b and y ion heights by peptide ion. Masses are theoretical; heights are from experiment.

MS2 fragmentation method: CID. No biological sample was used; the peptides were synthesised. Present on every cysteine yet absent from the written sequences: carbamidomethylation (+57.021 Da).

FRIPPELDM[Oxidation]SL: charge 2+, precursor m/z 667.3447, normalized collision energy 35
601.80 ... 100% = b10^2
917.43 ... 69% = y8
417.26 ... 56% = b3
558.28 ... 38% = b9^2
853.49 ... 36% = b7
304.18 ... 32% = b2
740.41 ... 20% = b6
1030.51 ... 19% = y9
968.52 ... 17% = b8
1115.56 ... 15% = b9
481.20 ... 12% = y4
594.28 ... 11% = y5
514.31 ... 10% = b4
820.38 ... 10% = y7
366.17 ... 6% = y3
611.37 ... 6% = b5
484.76 ... 5% = b8^2
219.13 ... 4% = y2
1202.59 ... 2% = b10
723.32 ... 1% = y6
427.25 ... 1% = b7^2
1186.61 ... 1% = y10
370.71 ... 1% = b6^2
306.19 ... 1% = b5^2

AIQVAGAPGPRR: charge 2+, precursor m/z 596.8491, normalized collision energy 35
313.19 ... 100% = b3
582.35 ... 100% = y5
1018.58 ... 77% = b11
504.79 ... 70% = y10^2
781.44 ... 58% = y8
710.41 ... 50% = y7
765.43 ... 40% = b9
412.26 ... 39% = b4
440.76 ... 38% = y9^2
540.31 ... 29% = b6
880.51 ... 23% = y9
391.23 ... 23% = y8^2
483.29 ... 22% = b5
561.33 ... 21% = y11^2
175.12 ... 20% = y1
611.35 ... 20% = b7
185.13 ... 18% = b2
355.71 ... 16% = y7^2
653.38 ... 13% = y6
327.20 ... 10% = y6^2
428.27 ... 10% = y3
485.29 ... 8% = y4
1008.57 ... 7% = y10
862.48 ... 4% = b10
708.40 ... 3% = b8
331.22 ... 1% = y2

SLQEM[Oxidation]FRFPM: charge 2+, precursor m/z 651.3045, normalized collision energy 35
1055.50 ... 100% = b8
551.25 ... 68% = y8^2
247.11 ... 66% = y2
908.43 ... 60% = b7
394.18 ... 49% = y3
576.78 ... 37% = b9^2
697.35 ... 36% = y5
550.28 ... 31% = y4
973.43 ... 31% = y7
605.26 ... 21% = b5
844.38 ... 16% = y6
752.33 ... 10% = b6
528.25 ... 9% = b8^2
607.79 ... 8% = y9^2
458.22 ... 7% = b4
1101.49 ... 6% = y8
329.18 ... 4% = b3
201.12 ... 2% = b2
487.22 ... 1% = y7^2
422.70 ... 1% = y6^2
454.72 ... 1% = b7^2
1152.55 ... 1% = b9